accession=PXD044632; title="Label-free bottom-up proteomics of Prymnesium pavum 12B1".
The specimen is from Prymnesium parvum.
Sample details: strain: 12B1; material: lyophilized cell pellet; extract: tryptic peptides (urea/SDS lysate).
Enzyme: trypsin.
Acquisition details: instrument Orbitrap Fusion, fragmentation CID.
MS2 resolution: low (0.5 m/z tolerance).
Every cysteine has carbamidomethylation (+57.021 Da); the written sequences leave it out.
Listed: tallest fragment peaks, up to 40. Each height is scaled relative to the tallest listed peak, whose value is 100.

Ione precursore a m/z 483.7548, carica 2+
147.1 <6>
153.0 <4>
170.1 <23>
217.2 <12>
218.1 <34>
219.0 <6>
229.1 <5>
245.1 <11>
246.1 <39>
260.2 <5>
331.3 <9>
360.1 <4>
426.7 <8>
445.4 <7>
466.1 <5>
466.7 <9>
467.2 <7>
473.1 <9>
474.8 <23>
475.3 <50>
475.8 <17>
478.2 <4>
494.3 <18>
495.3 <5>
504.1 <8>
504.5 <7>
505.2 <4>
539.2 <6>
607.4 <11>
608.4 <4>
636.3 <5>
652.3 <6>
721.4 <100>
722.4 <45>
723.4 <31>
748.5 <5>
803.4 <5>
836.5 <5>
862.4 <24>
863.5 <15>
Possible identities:
* NMNLYALK - 0.99
PTMs: none; Chemical formula: C43H71N11O12S; Matched intensity: 55%; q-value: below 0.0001; Order not shown by the fragments: none
Fragment ions:
y6 721.4
y6 iso1 722.4
b2 246.1
a2 218.1
p-H2O²⁺ 474.8
y4 494.3
y5 607.4
b4 473.1
y3 331.3
y7²⁺ 426.7
y1 147.1
b7-NH3 803.4
y2 260.2
y4 iso1 495.3
b5 636.3
b2-NH3 229.1
b3 360.1